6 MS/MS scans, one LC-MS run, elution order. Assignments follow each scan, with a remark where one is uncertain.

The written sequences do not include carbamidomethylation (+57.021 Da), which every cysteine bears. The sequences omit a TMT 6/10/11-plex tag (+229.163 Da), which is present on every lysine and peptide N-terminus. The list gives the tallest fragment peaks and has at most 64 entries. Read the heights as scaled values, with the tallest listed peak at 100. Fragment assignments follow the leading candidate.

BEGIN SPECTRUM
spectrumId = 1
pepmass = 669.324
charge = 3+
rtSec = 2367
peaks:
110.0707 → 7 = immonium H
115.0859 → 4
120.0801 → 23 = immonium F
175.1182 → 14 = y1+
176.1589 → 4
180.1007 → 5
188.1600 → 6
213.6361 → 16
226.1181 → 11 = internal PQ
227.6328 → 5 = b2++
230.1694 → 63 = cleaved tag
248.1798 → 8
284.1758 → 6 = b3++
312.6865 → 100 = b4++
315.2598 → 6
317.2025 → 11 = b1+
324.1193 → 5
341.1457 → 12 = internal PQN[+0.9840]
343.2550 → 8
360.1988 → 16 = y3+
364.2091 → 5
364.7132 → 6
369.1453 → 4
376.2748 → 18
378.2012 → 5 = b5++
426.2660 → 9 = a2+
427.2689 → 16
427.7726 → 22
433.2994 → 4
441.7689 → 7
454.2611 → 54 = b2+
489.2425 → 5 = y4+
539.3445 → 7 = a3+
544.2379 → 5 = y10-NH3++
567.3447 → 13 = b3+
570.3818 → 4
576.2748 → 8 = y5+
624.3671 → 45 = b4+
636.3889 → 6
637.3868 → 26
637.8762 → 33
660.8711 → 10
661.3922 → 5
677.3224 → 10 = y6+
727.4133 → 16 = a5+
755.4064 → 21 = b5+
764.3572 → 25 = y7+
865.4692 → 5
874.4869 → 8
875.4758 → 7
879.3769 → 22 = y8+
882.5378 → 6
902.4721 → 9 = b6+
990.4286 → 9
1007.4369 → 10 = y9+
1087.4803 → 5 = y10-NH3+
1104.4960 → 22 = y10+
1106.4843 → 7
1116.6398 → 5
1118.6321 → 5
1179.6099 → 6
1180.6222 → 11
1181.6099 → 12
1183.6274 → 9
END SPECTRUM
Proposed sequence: SHLGMFPQN[+0.9840]STSEANR (99%)
Modified residues: deamidation on N9
Chemical formula: C81[13C]4H133N24[15N]O29S
Protein match: Peptidyl-tRNA hydrolase 2, mitochondrial (Ptrh2, Q8R2Y8)

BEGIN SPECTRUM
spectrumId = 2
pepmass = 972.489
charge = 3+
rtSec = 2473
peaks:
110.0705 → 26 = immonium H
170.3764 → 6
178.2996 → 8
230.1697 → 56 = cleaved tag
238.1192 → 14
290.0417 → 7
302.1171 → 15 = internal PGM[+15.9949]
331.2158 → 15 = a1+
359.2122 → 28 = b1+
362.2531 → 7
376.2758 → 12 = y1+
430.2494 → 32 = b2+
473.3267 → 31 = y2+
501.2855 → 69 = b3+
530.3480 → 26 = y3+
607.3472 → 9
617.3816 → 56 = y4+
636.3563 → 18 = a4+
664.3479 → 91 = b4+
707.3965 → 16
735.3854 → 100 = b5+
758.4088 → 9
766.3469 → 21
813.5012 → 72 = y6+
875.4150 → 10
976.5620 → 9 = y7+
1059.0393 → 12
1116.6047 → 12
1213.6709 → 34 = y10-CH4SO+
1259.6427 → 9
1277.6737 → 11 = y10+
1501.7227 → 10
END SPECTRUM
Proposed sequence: EAAYAPPASGNQNHPGM[+15.9949]YPVSGPK picked at isotope +1 (55%); or EAAYAPPASGNQNHP[+15.9949]GMYPVSGPK picked at isotope +1 (30%); or EAAYAPPASGNQN[+0.9840]HPGM[+15.9949]YPVSGPK (5%); or EAAYAPPASGN[+0.9840]QNHPGM[+15.9949]YPVSGPK (5%)
Protein match: Lipoma-preferred partner homolog (Lpp, Q8BFW7)

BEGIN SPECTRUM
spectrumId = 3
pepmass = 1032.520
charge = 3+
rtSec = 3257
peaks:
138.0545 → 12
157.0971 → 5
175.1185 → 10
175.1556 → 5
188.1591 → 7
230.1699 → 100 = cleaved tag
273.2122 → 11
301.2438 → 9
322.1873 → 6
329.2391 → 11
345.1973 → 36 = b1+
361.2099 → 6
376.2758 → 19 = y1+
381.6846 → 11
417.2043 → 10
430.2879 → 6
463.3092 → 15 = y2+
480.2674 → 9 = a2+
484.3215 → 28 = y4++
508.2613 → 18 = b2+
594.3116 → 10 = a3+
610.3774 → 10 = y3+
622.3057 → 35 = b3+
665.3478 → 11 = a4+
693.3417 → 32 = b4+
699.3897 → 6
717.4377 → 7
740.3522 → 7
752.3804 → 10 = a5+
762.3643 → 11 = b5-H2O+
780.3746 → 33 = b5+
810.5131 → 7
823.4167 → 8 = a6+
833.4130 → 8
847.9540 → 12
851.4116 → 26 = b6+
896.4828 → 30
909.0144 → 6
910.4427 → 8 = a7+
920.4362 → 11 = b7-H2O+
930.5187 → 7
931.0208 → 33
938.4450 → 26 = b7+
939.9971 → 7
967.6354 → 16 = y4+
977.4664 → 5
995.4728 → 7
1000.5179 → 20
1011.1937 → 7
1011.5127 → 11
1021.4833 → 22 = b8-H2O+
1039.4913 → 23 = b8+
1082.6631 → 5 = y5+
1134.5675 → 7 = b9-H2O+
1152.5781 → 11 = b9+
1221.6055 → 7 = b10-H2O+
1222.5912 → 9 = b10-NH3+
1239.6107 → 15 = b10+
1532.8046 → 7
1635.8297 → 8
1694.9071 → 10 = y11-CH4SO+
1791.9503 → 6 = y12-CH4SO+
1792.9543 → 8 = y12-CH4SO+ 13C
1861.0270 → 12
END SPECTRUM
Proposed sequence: DYNASASTISPPSSM[+15.9949]EEDKFSK picked at isotope +1 (85%); or DYNASASTISPP[+15.9949]SSMEEDKFSK picked at isotope +1 (5%); or DYNASASTISP[+15.9949]PSSMEEDKFSK picked at isotope +1 (5%)
Modified residues: oxidation on M15
Chemical formula: C125[13C]12H215N28[15N]3O47S
Protein match: Microtubule-associated protein 1B (Map1b, P14873)

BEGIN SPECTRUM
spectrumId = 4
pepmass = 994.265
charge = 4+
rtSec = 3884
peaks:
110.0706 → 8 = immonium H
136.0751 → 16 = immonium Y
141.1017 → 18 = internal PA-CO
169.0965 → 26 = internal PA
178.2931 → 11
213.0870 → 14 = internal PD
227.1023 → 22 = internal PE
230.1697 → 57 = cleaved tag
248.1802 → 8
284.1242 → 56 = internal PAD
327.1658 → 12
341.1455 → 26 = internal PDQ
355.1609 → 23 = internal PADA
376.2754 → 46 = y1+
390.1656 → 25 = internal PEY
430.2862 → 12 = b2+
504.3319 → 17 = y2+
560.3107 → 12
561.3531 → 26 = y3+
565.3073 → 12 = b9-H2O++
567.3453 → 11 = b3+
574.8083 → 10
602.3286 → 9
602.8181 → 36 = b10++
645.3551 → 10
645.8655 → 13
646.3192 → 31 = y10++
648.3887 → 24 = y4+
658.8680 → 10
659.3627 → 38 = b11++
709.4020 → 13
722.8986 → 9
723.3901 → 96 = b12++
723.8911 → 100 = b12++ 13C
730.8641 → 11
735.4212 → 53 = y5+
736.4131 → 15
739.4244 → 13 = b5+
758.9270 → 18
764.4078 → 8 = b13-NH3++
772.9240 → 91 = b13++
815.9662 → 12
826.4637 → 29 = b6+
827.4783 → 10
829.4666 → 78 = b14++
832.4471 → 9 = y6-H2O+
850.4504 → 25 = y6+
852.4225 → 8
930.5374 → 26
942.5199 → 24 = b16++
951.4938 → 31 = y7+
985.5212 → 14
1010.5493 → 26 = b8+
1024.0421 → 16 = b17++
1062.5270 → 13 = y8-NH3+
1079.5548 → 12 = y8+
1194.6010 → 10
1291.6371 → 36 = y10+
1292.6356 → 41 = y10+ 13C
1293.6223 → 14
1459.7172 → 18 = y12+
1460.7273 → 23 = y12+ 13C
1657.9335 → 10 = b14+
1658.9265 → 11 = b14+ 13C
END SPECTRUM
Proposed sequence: SLHTASPSHGIQVLPEYLPADAPAPDQTDSSGQK picked at isotope +1 (99%)
Modified residues: only the fixed ones
Chemical formula: C168[13C]8H276N44[15N]2O58
Protein match: Membrane-associated guanylate kinase, WW and PDZ domain-containing protein 1 (Magi1, Q6RHR9)

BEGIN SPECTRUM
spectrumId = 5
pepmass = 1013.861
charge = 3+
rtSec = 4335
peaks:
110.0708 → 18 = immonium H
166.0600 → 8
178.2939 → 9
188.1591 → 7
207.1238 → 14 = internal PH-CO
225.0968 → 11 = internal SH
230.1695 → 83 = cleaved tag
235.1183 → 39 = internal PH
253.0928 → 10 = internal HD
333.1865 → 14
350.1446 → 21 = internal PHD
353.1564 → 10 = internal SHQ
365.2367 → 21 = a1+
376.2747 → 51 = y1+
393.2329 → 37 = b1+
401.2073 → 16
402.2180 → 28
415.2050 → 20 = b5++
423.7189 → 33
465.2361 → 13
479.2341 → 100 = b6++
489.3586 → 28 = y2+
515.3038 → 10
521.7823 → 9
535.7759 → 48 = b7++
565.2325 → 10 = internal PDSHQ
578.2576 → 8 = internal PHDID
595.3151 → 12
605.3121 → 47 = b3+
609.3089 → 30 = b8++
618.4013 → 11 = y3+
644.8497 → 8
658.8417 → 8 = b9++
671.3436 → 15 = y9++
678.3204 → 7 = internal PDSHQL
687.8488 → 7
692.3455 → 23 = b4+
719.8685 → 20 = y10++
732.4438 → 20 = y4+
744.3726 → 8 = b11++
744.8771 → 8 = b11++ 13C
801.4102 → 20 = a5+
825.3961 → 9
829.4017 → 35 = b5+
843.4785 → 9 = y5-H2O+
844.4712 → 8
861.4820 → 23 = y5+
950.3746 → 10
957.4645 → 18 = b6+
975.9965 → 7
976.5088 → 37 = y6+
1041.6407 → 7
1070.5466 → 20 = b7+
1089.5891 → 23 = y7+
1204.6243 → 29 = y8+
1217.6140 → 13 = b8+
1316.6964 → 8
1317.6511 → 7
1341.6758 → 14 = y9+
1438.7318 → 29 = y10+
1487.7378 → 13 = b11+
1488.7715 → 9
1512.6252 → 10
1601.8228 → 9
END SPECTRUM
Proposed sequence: YPDSHQLFVGNLPHDIDENELK picked at isotope +1 (98%)
Modified residues: only the fixed ones
Chemical formula: C131[13C]8H210N32[15N]2O42

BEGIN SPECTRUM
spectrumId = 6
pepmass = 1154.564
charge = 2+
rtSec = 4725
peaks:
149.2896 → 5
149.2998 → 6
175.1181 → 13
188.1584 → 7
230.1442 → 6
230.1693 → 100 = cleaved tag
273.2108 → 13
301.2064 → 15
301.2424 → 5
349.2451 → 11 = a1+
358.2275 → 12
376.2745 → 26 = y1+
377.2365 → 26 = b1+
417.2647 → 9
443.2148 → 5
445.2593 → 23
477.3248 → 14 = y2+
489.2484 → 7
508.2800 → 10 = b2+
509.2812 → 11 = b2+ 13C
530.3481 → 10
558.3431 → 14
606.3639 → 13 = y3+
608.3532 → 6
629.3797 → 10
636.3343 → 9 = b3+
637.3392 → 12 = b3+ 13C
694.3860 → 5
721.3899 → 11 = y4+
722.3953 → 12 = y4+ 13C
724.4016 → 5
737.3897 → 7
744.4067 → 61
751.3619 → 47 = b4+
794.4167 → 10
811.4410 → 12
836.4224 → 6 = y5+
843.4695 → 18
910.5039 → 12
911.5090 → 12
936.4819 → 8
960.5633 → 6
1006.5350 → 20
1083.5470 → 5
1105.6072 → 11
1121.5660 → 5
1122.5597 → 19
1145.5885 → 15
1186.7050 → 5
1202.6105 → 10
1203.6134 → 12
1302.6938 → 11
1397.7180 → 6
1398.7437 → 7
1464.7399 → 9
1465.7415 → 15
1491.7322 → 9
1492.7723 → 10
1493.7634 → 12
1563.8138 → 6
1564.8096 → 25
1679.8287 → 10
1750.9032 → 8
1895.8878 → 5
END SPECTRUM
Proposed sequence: FMQDPM[+15.9949]EVFVDDETK picked at isotope +3 (95%)
Modified residues: oxidation on M6
Chemical formula: C96[13C]8H159N19[15N]2O33S2

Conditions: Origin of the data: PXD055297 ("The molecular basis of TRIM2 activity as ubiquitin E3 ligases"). Organisms in this study: Homo sapiens and Mus musculus. Experimental condition: method: TMT isobaric labelling, high pH reversed-phase fractionation, nanoLC-MS/MS DDA; fraction: fraction 11. Proteolysis: trypsin. Ion dissociation was performed by HCD.